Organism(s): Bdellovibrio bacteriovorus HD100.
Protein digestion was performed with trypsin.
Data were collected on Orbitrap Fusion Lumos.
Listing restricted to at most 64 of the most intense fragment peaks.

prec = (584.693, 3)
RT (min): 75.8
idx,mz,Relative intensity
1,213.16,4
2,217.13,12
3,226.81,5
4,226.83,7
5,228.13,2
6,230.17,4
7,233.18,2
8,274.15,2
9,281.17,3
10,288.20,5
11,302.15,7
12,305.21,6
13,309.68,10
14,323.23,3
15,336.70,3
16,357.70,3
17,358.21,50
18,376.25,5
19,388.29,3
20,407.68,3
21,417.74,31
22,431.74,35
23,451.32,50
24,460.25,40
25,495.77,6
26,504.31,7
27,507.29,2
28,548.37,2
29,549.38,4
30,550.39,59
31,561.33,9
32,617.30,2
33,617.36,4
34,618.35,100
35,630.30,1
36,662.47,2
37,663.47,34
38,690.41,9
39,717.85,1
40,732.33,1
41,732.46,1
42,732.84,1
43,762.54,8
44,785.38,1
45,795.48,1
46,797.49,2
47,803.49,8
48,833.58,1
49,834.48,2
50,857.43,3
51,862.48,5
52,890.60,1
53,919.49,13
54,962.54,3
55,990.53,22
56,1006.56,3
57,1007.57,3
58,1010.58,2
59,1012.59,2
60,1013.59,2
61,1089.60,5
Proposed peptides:
* [TMTpro]-AGAGGPFGAVIVK[TMTpro] [99%]
Modified residues: a TMTpro tag on the N-terminus and a TMTpro tag on K13 | Formula: C69[13C]14H136N16[15N]4O20 | Calculated monoisotopic mass: 1751.0591 Da | Intensity explained: 55% | Cleavages seen: 10 of 12
Fragment ions:
213.16  int VI
228.13  int GAV
302.15  int GPF
305.21  intact tag
376.25  b1
451.32  y1
504.31  b3
550.39  y2
561.33  b4
618.35  b5
663.47  y3
762.54  y4
833.58  y5
834.48  a7
862.48  b7
890.60  y6
919.49  b8
962.54  a9
990.53  b9
1089.60  b10